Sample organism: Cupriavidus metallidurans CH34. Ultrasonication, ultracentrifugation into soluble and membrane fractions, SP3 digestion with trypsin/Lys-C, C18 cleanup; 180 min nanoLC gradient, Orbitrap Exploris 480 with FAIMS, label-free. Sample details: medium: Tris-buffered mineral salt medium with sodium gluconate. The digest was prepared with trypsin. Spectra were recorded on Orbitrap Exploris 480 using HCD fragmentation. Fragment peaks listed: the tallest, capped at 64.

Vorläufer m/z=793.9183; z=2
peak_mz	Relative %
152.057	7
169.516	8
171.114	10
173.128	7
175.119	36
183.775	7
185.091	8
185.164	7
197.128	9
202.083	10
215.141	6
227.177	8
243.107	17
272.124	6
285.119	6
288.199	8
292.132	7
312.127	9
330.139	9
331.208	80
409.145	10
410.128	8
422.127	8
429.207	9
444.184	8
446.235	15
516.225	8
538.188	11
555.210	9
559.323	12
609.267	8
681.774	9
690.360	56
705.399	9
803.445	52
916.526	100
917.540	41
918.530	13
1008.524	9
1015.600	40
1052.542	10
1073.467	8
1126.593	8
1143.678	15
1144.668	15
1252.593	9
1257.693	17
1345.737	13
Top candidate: GANSNQVLIMIDGVR
ID confidence: secure, 99%
PTMs: none
Theoretical neutral mass: 1585.8246 Da
Bonds covered: 11 of 14
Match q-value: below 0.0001
Species: Cupriavidus metallidurans
Measured neutral mass: 1585.822 Da
Stretches of unproven order: G1-N3, G13-V14
Peak labels: y8 916.526; y3 331.208; y6 690.360; y7 803.445; y9 1015.600; y1 175.119; b3 243.107; y11 1257.693; y4 446.235; y10 1143.678; y5 559.323; internal-NS 202.083; b4 330.139; y4-NH3 429.207; b4-H2O 312.127; b6-NH3 555.210; b5 444.184; internal-LI 227.177; internal-DGV 272.124